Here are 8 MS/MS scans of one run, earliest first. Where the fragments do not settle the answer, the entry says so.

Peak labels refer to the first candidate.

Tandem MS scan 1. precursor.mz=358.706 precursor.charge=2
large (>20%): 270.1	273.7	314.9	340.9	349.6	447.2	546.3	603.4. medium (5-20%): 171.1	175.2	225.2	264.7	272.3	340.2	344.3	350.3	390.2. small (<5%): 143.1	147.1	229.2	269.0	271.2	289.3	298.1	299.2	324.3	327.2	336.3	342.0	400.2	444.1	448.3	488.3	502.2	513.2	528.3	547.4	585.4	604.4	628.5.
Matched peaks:
mz,ion
175.2,y1
289.3,y2
390.2,y3
447.2,y4
546.3,y5
273.7,y5++
603.4,y6
171.1,b2
270.1,b3
327.2,b4
528.3,y5-H2O
143.1,a2
299.2,a4
400.2,a5
349.6,parent-H2O++
448.3,y4 13C
547.4,y5 13C
604.4,y6 13C
Matches: {"IGVGTNR": "99%"}

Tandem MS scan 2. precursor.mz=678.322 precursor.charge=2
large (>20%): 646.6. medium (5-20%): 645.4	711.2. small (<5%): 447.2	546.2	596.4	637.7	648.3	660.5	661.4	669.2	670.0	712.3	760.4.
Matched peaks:
mz,ion
645.4,y6
711.2,b5
669.2,parent-H2O++
712.3,b5 13C
Matches: {"YRM(+15.99)EDALNATR": "60%"}

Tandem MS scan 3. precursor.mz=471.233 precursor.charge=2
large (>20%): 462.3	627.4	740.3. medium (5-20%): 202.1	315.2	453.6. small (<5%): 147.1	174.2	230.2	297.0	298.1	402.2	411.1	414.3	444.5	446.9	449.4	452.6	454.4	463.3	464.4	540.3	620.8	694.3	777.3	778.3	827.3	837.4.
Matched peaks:
mz,ion
147.1,y1
540.3,y4
627.4,y5
740.3,y6
827.3,y7
202.1,b2
315.2,b3
297.0,b3-H2O
778.3,b7-NH3
174.2,a2
462.3,parent-H2O++
Matches: {"NSLSEYTK": "99%"}

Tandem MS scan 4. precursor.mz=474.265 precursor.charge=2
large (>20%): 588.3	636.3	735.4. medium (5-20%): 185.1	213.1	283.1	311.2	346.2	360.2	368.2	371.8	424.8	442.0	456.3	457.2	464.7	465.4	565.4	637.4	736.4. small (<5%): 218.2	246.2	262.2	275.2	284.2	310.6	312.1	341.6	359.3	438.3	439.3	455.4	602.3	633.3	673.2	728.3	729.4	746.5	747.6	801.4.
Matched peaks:
mz,ion
218.2,y2
275.2,y3
346.2,y4
588.3,y6
735.4,y7
368.2,y7++
424.8,y8++
213.1,b2
360.2,b3
602.3,b5
673.2,b6
801.4,b8
185.1,a2
465.4,parent-H2O++
736.4,y7 13C
Matches: {"VIM(+15.99)IEAGAK": "99%"}

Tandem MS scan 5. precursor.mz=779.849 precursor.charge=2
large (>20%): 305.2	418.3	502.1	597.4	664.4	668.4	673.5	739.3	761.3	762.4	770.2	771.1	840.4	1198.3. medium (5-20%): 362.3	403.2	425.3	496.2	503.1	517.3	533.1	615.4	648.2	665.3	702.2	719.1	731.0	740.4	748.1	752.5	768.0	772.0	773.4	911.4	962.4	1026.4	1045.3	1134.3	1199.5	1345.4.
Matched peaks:
mz,ion
425.3,y3
496.2,y4
597.4,y5
668.4,y6
739.3,y7
840.4,y8
911.4,y9
1026.4,y10
1345.4,y13
673.5,y13++
418.3,b4
533.1,b5
648.2,b6
962.4,b10
1134.3,b12
664.4,y13-H2O++
702.2,b7-NH3
771.1,parent-H2O++
740.4,y7 13C
Matches: {"VNM(+15.99)GDDATAATAFMK": "99%"}

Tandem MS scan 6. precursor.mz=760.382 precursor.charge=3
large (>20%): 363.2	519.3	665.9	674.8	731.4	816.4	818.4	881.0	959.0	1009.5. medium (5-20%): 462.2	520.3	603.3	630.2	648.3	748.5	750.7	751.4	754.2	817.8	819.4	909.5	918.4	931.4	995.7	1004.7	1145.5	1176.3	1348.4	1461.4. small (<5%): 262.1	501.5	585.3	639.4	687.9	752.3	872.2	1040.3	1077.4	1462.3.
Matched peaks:
mz,ion
262.1,y2
363.2,y3
462.2,y4
519.3,y5
648.3,y6
818.4,y8
931.4,y9
1004.7,y19++
1040.3,y20++
603.3,b6
1077.4,b10
639.4,b12++
674.8,b13++
816.4,b16++
881.0,b17++
909.5,b18++
959.0,b19++
1009.5,b20++
995.7,y19-H2O++
585.3,b6-H2O
665.9,b13-H2O++
872.2,b17-H2O++
520.3,y5 13C
Matches: {"ISAPAYTDEEVTALGIEGVTDK": "99%"}

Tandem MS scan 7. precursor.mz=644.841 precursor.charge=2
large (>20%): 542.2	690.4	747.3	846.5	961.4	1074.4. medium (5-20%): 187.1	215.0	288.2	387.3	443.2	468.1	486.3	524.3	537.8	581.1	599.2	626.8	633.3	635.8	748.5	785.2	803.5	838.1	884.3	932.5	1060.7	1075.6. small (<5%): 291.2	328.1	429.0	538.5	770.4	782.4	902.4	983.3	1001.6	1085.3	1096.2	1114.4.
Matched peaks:
mz,ion
291.2,y3
747.3,y7
846.5,y8
961.4,y9
1074.4,y10
537.8,y10++
215.0,b2
328.1,b3
443.2,b4
542.2,b5
770.4,b7
1085.3,b10
387.3,y4-NH3
633.3,y6-NH3
524.3,b5-H2O
635.8,parent-H2O++
748.5,y7 13C
1075.6,y10 13C
Matches: {"TILDVPMDLSGK": "90%"}

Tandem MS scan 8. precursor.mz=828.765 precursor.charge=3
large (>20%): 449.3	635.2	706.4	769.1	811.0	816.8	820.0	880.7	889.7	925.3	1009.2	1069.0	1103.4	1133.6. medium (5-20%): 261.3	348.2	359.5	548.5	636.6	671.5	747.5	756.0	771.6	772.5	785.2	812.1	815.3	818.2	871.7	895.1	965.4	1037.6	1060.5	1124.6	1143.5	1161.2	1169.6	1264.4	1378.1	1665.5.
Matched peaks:
mz,ion
261.3,y2
348.2,y3
449.3,y4
548.5,y5
635.2,y6
706.4,y7
925.3,b17++
1069.0,b20++
1169.6,b22++
1133.6,y21-H2O++
1103.4,b21-H2O++
Matches: {"TVELDQDSITYLLSSLASVTSNK": "90%"}

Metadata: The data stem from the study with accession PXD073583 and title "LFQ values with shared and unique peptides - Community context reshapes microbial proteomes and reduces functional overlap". Cell pellets sonicated, proteins separated by SDS-PAGE with in-gel digestion, or S-Trap plus basic pH reversed-phase fractionation for pairwise pellets; supernatants enriched with StrataClean beads then gel. C18 nanoLC, CID data-dependent MS/MS on LTQ Orbitrap, Velos Pro or Elite. The sample: medium: YCFA medium. Protein digestion was performed with trypsin. Fragmentation was done with CID. Fragment masses are of low resolution, good to about 0.5 m/z.